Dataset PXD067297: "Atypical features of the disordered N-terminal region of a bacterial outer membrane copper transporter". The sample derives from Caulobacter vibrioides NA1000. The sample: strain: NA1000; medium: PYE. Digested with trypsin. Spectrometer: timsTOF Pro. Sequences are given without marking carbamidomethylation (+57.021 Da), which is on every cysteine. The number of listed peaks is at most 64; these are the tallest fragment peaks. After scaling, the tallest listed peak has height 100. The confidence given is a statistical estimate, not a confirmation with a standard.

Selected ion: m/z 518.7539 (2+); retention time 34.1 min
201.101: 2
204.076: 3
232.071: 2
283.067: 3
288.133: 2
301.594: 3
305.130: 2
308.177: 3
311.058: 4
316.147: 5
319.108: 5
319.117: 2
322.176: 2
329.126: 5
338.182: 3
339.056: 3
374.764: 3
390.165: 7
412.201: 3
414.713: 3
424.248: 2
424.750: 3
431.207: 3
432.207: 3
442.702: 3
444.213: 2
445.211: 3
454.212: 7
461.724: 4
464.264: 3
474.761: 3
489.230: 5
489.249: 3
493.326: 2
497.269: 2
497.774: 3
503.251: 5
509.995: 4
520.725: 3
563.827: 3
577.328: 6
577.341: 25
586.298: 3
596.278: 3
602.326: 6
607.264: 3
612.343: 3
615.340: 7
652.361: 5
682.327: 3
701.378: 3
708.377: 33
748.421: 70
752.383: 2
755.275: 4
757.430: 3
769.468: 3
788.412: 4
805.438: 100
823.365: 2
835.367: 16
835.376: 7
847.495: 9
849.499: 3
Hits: {"CAPMLFAAR": "fairly high"}
Elemental formula: C45H73N13O11S2
Precursor mass error: -5.9 ppm
Matched intensity: 39%
Bond coverage: 4 of 8
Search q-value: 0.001
Protein: Serine-pyruvate aminotransferase (CCNA_02687, A0A0H3CB84)
Position in protein: 287-295
Organism: Caulobacter vibrioides
Neutral mass: 1035.493 Da
Cleavage: one end was not made by the enzyme
Peak assignments:
805.438: y7
708.377: y6
577.341: y5
329.126: b3
788.412: y7-NH3
489.249: int PMLF
464.264: y4
204.076: a2
232.071: b2